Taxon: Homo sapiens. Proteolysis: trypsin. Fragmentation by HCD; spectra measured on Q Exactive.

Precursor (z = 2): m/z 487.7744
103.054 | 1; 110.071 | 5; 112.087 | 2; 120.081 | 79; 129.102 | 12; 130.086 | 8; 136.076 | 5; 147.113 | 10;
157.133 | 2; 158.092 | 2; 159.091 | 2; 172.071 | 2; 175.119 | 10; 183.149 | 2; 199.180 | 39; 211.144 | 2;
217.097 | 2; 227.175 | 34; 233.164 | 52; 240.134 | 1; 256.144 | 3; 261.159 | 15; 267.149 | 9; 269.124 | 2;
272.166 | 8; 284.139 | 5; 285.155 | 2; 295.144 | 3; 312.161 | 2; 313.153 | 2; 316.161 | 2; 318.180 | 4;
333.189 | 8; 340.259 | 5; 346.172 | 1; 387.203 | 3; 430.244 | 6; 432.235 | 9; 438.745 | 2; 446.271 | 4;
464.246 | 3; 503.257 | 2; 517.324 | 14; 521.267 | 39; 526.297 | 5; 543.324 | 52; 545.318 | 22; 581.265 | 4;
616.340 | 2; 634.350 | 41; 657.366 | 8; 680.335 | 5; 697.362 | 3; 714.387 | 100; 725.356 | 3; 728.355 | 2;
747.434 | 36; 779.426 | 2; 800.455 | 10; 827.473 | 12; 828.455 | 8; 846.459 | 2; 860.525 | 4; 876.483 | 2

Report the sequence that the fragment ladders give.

A precursor at m/z 487.7744 with charge 2+ means a neutral mass of 973.534 Da.

y ladder, read from the C-terminal end, beginning with water plus a proton (19.018):
y1 175.119: +156.101 = R
y3 333.189: +158.070 = tentatively A + S, or G + T, order unknown
y4 446.271: +113.082 = L/I
y5 543.324: +97.053 = P
y6 657.366: +114.042 = N
y7 714.387: +57.021 = G
y8 827.473: +113.086 = L/I
Gap between the last y ion and the whole peptide (MH+): 147.07 = F

b ladder, starting at 1.007 for a proton, read from the N-terminus:
b2 261.159: +260.152 = tentatively F + L/I, order unknown
b3 318.180: +57.021 = G

The steps fix FLGNPL[158.070]R, where a mass stands for residues that they leave open. Read L as L or I.

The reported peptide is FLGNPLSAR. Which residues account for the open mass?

Gap 158.070 -> SA (158.069)
Calculated mass 973.535 Da; observed 973.534 Da.

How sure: secure, 99%
Peak identities: immonium R-17 at 112.087, immonium F at 120.081, y(1)-17 at 158.092, GN internal at 172.071, y(1) at 175.119, PL-28 internal at 183.149, PL internal at 211.144, a(2) at 233.164, b(2) at 261.159, GNP internal at 269.124, y(5)^2 at 272.166, LGN internal at 285.155, y(3)-17 at 316.161, b(3) at 318.180, y(3) at 333.189, y(4) at 446.271, y(5)-17 at 526.297, y(5) at 543.324, y(6) at 657.366, y(7)-17 at 697.362, y(7) at 714.387, y(8) at 827.473
Likely also present: LLIIGTTSR, charge 2, m/z 487.31; its peaks: b(2) at 227.175, b(3) at 340.259, y(4) at 464.246, y(5) at 521.267, y(6) at 634.350, y(7) at 747.434